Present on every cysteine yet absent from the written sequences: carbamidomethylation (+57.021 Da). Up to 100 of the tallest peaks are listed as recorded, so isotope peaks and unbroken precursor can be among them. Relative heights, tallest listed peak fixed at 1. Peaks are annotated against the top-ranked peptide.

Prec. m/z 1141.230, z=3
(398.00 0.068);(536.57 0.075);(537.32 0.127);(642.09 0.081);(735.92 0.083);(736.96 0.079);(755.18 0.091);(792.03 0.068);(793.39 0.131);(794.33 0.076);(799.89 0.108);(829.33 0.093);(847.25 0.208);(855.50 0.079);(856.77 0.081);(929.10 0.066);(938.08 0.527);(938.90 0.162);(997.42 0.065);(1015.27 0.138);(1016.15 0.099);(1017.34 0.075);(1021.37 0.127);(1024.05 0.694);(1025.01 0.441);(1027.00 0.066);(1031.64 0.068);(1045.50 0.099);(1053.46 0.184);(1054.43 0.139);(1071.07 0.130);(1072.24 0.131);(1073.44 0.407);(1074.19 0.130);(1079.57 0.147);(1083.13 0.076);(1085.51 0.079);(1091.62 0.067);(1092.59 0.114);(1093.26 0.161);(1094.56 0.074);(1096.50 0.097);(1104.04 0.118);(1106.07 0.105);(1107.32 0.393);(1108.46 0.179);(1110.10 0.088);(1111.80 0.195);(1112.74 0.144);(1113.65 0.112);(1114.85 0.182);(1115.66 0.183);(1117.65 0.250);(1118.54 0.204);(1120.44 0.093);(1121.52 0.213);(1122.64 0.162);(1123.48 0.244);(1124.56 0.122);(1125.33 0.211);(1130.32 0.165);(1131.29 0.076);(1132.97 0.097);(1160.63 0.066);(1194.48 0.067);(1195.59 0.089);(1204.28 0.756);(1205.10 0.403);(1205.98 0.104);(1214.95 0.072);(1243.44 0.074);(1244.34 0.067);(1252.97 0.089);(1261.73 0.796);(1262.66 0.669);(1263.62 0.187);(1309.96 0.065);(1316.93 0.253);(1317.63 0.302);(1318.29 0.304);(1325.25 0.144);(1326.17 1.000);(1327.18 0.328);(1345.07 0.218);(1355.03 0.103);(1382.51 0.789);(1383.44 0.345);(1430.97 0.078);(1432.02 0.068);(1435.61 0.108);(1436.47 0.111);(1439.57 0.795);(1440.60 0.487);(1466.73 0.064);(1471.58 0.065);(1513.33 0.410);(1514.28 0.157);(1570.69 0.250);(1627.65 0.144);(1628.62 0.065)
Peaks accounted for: 735.92 -> y(13)++ | 799.89 -> y(14)++ +Q | 856.77 -> y(15)++ +I | 938.08 -> y(16)++ +Y | 1024.05 -> y(18)++ +GD | 1073.44 -> y(19)++ +V | 1204.28 -> y(21)++ +FN | 1261.73 -> y(22)++ +D | 1382.51 -> y(24)++ +LQ | 1439.57 -> y(25)++ +N | 1570.69 -> y(27)++ +DF | 1627.65 -> y(28)++ +N | 1085.51 -> y(28)+++ | 398.00 -> b(4) | 929.10 -> y(16)-H2O++ | 997.42 -> b(9)-H2O | 1015.27 -> b(9) or y(18)-H2O++
ID: APNDFNLQDFNVGDYIQAVLDRNLAENISR, probability 0.99
Elemental formula: C149H229N43O50
Theoretical neutral mass: 3420.6698 Da
Share of listed intensity explained: 30%
Backbone bonds with an ion: 13 of 29
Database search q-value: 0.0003
Measured neutral mass: 3420.668 Da
Stretches of unproven order: A1-P2, L7-Q8, F10-N11, G13-D14, A18-R30

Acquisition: Enzyme used for proteolysis: trypsin. Fragmentation used: CID. Fragment tolerance: 0.5 m/z.